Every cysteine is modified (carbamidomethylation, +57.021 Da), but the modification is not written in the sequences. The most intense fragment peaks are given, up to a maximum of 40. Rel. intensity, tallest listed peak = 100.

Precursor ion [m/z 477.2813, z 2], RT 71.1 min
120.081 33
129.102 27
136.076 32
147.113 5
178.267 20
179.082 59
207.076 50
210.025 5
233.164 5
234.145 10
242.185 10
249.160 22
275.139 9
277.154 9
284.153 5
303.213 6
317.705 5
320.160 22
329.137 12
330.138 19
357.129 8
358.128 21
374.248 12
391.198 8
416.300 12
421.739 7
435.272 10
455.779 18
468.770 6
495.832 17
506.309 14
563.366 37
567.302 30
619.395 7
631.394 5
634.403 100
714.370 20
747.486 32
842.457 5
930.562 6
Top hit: [Carbamyl]-YLAFLRK - very likely
Precursor error: -1.5 ppm
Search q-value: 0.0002
Interpreted peaks: 634.403 y5, 179.082 a1, 207.076 b1, 563.366 y4, 120.081 F immonium, 747.486 y6, 136.076 Y immonium, 129.102 y1-H2O, 320.160 b2, 416.300 y3, 374.248 y6++, 391.198 b3, 468.770 precursor-NH3++, 303.213 y2, 317.705 y5++, 147.113 y1

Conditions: The analysed material came from Mus musculus. Sample conditions: material: kidney; time: adult; extract: 80S ribosome (monosome) proteins. Digestion was done with trypsin. Which instrument and fragmentation? Orbitrap Fusion Lumos and HCD.